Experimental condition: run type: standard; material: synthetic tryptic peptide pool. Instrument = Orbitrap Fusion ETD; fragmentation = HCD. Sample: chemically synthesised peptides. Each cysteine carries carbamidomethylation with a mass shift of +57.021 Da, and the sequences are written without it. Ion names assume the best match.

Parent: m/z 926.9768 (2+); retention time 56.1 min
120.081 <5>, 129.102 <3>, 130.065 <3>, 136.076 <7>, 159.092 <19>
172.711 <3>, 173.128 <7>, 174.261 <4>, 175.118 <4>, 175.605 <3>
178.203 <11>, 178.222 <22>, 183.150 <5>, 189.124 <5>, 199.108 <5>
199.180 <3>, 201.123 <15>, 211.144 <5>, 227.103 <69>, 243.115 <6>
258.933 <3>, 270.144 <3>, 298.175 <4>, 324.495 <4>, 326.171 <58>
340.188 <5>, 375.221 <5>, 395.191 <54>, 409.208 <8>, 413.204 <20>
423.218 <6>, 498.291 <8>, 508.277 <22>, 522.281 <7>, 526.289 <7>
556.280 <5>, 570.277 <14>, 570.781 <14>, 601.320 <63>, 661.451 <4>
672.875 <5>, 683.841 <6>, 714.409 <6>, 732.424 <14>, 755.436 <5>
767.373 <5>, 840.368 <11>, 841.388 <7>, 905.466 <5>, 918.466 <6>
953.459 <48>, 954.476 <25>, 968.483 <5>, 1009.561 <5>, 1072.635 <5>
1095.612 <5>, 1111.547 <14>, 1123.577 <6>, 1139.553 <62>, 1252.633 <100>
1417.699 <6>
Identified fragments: {"b10": 1252.63, "int PE": 227.10, "y6": 601.32, "b9": 1139.55, "int PEV": 326.17, "b8": 953.46, "b8 isotope": 954.48, "int PEVS": 413.20, "imm W": 159.09, "int SI": 201.12, "b9++ isotope": 570.78, "a9": 1111.55, "b9++": 570.28, "b7": 840.37, "int PEVSI": 526.29, "int SI-CO": 173.13, "b4": 522.28, "parent-NH3++": 918.47, "b3": 423.22, "y7": 714.41, "y2": 189.12, "int PE-CO": 199.11, "int IP-CO": 183.15, "int IP": 211.14, "y4": 375.22, "int IPE": 340.19}
ID: WVHVSCALWIPEVSIG
Confidence: secure
Competing matches: none in contention
Mods: only the fixed ones
Formula: C87H129N21O22S
Calculated monoisotopic mass: 1851.9342 Da
Matched intensity: 69%
Bond coverage: 8 of 15